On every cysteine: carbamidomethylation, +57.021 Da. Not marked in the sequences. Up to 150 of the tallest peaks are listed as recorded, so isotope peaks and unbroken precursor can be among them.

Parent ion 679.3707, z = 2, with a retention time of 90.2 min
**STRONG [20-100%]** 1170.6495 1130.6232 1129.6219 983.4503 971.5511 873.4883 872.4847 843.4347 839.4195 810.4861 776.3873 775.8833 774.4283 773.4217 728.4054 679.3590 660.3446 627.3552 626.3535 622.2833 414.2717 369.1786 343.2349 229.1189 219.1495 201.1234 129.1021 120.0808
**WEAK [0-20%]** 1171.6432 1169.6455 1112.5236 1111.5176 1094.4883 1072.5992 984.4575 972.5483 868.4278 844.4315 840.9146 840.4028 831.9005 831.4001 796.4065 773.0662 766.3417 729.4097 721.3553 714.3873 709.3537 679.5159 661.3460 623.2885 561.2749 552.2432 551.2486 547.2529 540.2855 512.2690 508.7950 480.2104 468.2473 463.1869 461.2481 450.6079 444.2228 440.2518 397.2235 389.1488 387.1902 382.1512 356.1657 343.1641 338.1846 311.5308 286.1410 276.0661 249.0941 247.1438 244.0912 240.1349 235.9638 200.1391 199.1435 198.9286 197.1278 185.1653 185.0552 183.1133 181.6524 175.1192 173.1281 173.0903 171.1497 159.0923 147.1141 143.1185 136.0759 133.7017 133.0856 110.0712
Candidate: DIGTVVFPDAPVK
Confidence: high
Chemical formula: C63H100N14O19
Theoretical neutral mass: 1356.7289 Da
Bond coverage: 9 of 12
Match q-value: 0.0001
Source protein: Cytidylate kinase (cmk, P9WPA9)
Protein positions: 134-146
Organism: Mycobacterium tuberculosis
Order not shown by the fragments: D1-I2, P8-D9, P11-V12
Fragment annotation:
- 120.0808: immonium F
- 129.1021: y1-H2O
- 147.1141: y1
- 171.1497: internal VV-CO
- 197.1278: internal PV
- 199.1435: internal VV
- 201.1234: a2
- 219.1495: internal VF-CO
- 229.1189: b2
- 247.1438: internal VF
- 286.1410: b3
- 343.2349: y3
- 369.1786: b4-H2O
- 387.1902: b4
- 414.2717: y4
- 468.2473: b5-H2O
- 512.2690: y5-NH3
- 626.3535: y6
- 627.3552: y6 M+1
- 714.3873: b7-H2O
- 773.4217: y7
- 774.4283: y7 M+1
- 872.4847: y8
- 873.4883: y8 M+1
- 971.5511: y9
- 972.5483: y9 M+1
- 1072.5992: y10
- 1129.6219: y11
- 1130.6232: y11 M+1
Likely co-fragmented peptide: CDLGYGAKPWLIVSNNAR (3+, m/z 678.68): y1 175.1192, b2 276.0661, b3 389.1488, y5 561.2749, y6 660.3446, y10 1169.6455

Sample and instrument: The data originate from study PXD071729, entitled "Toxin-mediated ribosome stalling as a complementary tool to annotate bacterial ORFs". The sample originates from Mycobacterium tuberculosis H37Rv. Proteolysis was carried out with trypsin. Acquisition was done on Orbitrap Eclipse.